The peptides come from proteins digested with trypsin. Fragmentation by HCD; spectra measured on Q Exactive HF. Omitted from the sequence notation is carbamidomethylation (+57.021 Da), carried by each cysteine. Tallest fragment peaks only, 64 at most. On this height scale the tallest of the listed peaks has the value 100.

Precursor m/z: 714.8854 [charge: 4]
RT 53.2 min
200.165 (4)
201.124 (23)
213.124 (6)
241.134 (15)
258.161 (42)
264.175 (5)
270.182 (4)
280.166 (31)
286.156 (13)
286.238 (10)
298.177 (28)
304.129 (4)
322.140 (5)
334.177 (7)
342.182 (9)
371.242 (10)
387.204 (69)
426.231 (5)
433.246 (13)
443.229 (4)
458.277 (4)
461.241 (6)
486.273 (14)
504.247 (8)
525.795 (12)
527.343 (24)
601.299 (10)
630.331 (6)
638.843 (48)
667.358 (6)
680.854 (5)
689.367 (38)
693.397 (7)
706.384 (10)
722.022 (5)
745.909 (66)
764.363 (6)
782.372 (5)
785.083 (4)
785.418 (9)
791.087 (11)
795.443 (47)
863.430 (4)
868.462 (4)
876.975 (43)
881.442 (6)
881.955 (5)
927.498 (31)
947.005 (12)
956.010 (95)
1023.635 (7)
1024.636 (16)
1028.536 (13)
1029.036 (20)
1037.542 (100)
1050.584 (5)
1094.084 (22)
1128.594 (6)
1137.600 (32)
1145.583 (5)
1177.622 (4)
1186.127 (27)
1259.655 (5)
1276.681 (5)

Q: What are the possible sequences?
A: SIWVPSIYGTYVITPEHLTGDRPVR - 0.99

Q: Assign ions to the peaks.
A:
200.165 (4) [n/a]
201.124 (23) [b2+]
213.124 (6) [n/a]
241.134 (15) [n/a]
258.161 (42) [internal WV-CO]
264.175 (5) [y4++]
270.182 (4) [n/a]
280.166 (31) [internal PSI-H2O]
286.156 (13) [internal WV]
286.238 (10) [n/a]
298.177 (28) [internal PSI]
304.129 (4) [internal YGT-H2O]
322.140 (5) [internal YGT]
334.177 (7) [internal IYG]
342.182 (9) [n/a]
371.242 (10) [y3+]
387.204 (69) [b3+]
426.231 (5) [y11+++]
433.246 (13) [n/a]
443.229 (4) [n/a]
458.277 (4) [a4+]
461.241 (6) [internal PSIY]
486.273 (14) [b4+]
504.247 (8) [n/a]
525.795 (12) [y9++]
527.343 (24) [y4+]
601.299 (10) [n/a]
630.331 (6) [y11-NH3++]
638.843 (48) [y11++]
667.358 (6) [n/a]
680.854 (5) [y12-NH3++]
689.367 (38) [y12++]
693.397 (7) [n/a]
706.384 (10) [n/a]
722.022 (5) [n/a]
745.909 (66) [y13++]
764.363 (6) [n/a]
782.372 (5) [n/a]
785.083 (4) [n/a]
785.418 (9) [n/a]
791.087 (11) [y21+++]
795.443 (47) [y14++]
863.430 (4) [n/a]
868.462 (4) [y15-NH3++]
876.975 (43) [y15++]
881.442 (6) [n/a]
881.955 (5) [n/a]
927.498 (31) [y16++]
947.005 (12) [y17-H2O++]
956.010 (95) [y17++]
1023.635 (7) [n/a]
1024.636 (16) [n/a]
1028.536 (13) [y18-H2O++]
1029.036 (20) [b18++]
1037.542 (100) [y18++]
1050.584 (5) [y9+]
1094.084 (22) [y19++]
1128.594 (6) [y20-H2O++]
1137.600 (32) [y20++]
1145.583 (5) [n/a]
1177.622 (4) [y21-NH3++]
1186.127 (27) [y21++]
1259.655 (5) [y11-NH3+]
1276.681 (5) [y11+]

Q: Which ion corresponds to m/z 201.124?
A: At m/z 201.124 the ion is b2+, which denotes the first 2 residues (SI), charge 1+.